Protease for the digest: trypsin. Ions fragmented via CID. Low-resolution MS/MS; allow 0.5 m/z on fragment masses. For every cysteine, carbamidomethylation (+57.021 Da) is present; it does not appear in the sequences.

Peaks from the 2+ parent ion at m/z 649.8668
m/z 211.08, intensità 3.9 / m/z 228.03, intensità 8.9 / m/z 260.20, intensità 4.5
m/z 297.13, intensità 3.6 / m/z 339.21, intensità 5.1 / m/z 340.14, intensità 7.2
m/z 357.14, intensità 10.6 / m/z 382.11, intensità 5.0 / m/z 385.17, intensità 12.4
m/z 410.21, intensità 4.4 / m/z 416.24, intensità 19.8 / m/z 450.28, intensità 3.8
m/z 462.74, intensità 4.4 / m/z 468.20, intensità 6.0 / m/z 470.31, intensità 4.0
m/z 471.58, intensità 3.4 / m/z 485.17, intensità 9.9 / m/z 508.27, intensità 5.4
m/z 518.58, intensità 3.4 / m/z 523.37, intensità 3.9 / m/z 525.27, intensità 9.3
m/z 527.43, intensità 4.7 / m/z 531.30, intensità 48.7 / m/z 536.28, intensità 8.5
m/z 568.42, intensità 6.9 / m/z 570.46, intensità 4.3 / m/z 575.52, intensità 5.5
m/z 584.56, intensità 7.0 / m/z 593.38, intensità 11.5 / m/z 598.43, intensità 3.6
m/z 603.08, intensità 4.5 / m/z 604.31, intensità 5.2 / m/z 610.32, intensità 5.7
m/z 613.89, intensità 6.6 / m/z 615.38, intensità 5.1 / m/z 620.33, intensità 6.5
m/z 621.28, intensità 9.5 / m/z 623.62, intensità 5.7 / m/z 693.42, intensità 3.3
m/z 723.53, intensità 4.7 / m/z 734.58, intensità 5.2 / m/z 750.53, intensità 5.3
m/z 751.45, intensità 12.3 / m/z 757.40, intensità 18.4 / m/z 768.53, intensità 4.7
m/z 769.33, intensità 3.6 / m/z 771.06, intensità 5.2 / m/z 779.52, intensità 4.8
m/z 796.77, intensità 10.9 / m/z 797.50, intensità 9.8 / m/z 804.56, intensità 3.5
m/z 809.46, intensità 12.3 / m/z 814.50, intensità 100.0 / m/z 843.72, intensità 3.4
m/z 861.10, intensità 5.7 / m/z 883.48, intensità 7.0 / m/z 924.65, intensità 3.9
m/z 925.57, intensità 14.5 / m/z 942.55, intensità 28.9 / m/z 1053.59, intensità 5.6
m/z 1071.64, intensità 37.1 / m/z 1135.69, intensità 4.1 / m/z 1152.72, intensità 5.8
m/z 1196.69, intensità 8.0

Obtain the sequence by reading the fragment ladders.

The precursor at m/z 649.8668 with charge 2+ has a neutral mass of 1297.719 Da.

The y ladder begins at 19.018 (water plus a proton) and is read from the C-terminus:
y2 260.20: +241.18 = a gap (could be K/Q + L/I, in either order)
y? 416.24: +156.04 = a gap (could be R, or G + V, in either order)
y? 531.30: +115.06 = D
y? 757.40: +226.10 = a gap (could be E + P, or L/I + L/I, in either order)
y? 814.50: +57.10 = G
y? 942.55: +128.05 = K/Q
y? 1071.64: +129.09 = E
Gap between the last y ion and the whole peptide (MH+): 227.09 = a gap (could be A + R, or K/Q + V, or L/I + N, in either order)

Beginning at a proton (1.007), read the b ions from the N-terminus:
b2 228.03: +227.02 = a gap (could be A + R, or K/Q + V, or L/I + N, in either order)
b3 357.14: +129.11 = E
b4 485.17: +128.03 = K/Q
b? 768.53: +283.36 = a gap (could be P + W, in either order)
b? 883.48: +114.95 = D
b? 1152.72: +269.24 = a gap (could be L/I + R, in either order)
How far from the last b ion to MH+ minus water? 128.00 = K/Q

b 1152.72 plus y 260.20 differs from the neutral mass plus two protons by 113.19 = L/I

Together the steps give <gap 227.02>E(K/Q)G<gap 226.10>D<gap 156.04>L(K/Q), with each open stretch written as its mass. L stands for leucine or isoleucine, which have the same mass.

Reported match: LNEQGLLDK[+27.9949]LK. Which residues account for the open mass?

LN weighs 227.127, for the gap of 227.02.
LL weighs 226.168, for the gap of 226.10.
K[+27.9949] weighs 156.090, for the gap of 156.04.
Calculated mass 1297.724 Da; observed 1297.719 Da.

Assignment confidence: 90%
Fragment ions: 260.20 (y2); 416.24 (y3); 531.30 (y4); 757.40 (y6); 814.50 (y7); 942.55 (y8); 1071.64 (y9); 536.28 (y9(2+)); 593.38 (y10(2+)); 228.03 (b2); 357.14 (b3); 485.17 (b4); 768.53 (b7); 883.48 (b8); 1152.72 (b10); 797.50 (y7-NH3); 925.57 (y8-NH3); 1053.59 (y9-H2O); 211.08 (b2-NH3); 339.21 (b3-H2O); 340.14 (b3-NH3); 468.20 (b4-NH3); 525.27 (b5-NH3); 750.53 (b7-H2O); 751.45 (b7-NH3)